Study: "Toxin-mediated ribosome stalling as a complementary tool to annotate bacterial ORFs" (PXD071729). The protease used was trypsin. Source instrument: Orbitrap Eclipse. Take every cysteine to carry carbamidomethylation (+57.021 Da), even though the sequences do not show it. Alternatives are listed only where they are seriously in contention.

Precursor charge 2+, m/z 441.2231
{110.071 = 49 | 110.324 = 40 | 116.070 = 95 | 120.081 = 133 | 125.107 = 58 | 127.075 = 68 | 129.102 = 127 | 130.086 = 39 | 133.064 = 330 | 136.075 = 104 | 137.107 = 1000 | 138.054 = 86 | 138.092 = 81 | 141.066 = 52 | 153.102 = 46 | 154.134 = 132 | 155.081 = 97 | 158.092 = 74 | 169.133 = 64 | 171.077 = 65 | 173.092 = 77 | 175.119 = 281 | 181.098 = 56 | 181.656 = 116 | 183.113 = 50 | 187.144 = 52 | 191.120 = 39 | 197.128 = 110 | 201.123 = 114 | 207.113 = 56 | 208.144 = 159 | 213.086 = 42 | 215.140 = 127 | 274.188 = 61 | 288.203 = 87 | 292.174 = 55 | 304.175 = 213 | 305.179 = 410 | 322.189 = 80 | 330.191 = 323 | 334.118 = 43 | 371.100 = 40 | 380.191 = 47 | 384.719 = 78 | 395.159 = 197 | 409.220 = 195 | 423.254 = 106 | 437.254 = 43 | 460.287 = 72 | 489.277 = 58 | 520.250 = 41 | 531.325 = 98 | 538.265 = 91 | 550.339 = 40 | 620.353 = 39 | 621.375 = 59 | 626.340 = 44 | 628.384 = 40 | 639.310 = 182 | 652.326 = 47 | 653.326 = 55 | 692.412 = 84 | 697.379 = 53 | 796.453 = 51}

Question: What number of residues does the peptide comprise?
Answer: The peptide has 7 residues.

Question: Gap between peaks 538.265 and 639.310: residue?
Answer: They sit 101.045 apart, and that matches threonine (T) (residue mass 101.048).

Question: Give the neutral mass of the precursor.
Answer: 880.432 Da, obtained as 2 × (m/z − 1.00728).

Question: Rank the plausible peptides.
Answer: ELTESFR, near certain

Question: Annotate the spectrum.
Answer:
| m/z | ion |
|---|---|
| 120.081 | Imm-F |
| 158.092 | y1-NH3 |
| 175.119 | y1 |
| 215.140 | a2 |
| 304.175 | y2-H2O |
| 322.189 | y2 |
| 409.220 | y3 |
| 520.250 | y4-H2O |
| 538.265 | y4 |
| 639.310 | y5 |

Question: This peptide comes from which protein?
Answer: Glutamine-dependent NAD(+) synthetase (nadE, P9WJJ3), residues 298 to 304.

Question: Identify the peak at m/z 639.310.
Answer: m/z 639.310 = y5; the last 5 residues (TESFR), charge 1+.